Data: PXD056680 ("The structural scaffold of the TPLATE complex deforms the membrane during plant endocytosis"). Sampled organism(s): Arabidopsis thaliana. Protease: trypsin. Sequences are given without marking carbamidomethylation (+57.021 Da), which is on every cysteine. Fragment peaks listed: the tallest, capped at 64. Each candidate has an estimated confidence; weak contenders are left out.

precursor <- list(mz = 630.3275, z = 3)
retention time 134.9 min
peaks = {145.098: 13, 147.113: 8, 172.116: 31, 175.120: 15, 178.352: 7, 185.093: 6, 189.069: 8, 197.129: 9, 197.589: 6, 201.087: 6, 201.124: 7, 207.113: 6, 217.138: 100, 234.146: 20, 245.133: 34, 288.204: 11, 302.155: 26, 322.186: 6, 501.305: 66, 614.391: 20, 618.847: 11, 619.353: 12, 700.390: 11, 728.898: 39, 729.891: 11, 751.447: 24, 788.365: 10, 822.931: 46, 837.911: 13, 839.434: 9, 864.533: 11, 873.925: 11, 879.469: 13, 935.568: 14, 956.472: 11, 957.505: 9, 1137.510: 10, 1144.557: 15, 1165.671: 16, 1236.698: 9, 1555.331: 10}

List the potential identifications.
MLGMGYATEALHLPGISK
Estimated probability: 0.99

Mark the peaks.
* 217.138 = a2
* 501.305 = y5
* 822.931 = y16^2
* 728.898 = y14^2
* 245.133 = b2
* 302.155 = b3
* 751.447 = y7
* 234.146 = y2
* 614.391 = y6
* 1165.671 = y11
* 935.568 = y9
* 879.469 = y17^2
* 619.353 = y12^2 13C
* 864.533 = y8
* 700.390 = y13^2
* 618.847 = y12^2
* 1236.698 = y12
* 189.069 = internal GM
* 147.113 = y1
* 201.124 = internal IS
* 322.186 = internal ALH
* 201.087 = internal EA

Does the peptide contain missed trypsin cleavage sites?
No site was missed.

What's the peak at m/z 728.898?
Assignment for m/z 728.898: y14^2, i.e. the last 14 residues (GYATEALHLPGISK), charge 2+.

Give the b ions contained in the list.
b2 and b3.

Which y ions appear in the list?
y1, y2, y5, y6, y7, y8, y9, y11, y12, y13, y14, y16 and y17.